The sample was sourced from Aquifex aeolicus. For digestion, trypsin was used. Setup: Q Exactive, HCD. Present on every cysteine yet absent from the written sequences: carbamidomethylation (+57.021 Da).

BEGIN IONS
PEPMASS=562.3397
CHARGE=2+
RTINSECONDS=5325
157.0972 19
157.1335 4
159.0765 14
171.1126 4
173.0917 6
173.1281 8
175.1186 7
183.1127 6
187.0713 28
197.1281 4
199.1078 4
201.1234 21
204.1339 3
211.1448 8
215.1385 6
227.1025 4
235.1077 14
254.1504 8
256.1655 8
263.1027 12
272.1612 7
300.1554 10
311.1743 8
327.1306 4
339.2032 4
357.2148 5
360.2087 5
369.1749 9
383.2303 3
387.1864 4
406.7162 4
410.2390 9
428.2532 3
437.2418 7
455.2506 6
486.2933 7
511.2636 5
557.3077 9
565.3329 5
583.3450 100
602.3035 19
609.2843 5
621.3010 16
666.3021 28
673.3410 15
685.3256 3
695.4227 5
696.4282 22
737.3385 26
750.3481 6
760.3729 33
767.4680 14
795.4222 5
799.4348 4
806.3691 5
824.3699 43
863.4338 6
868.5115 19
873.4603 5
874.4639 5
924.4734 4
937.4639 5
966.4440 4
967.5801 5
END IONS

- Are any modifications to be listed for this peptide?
  No, nothing to report.

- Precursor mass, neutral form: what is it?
  Computed: 1122.665 Da. Method: (m/z − 1.00728) × 2.

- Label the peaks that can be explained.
  486.2933: y4, 583.3450: y5 +P, 696.4282: y6 +I, 767.4680: y7 +A, 868.5115: y8 +T, 967.5801: y9 +V, 157.0972: b2 +GV, 256.1655: b3 +V, 357.2148: b4 +T, 428.2532: b5 +A, 565.3329: y5-18, 339.2032: b4-18, 410.2390: b5-18, 254.1504: int(VTA-18), 272.1612: int(VTA), 383.2303: int(TAIP), 437.2418: int(PPIE)

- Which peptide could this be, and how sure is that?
  GVVTAIPPIEK - almost certain, 99%

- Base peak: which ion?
  At m/z 583.3450 the ion is y5, which denotes the last 5 residues (PPIEK), charge 1+.

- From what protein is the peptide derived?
  Sulfide-quinone reductase (sqr, O67931), residues 293 to 303.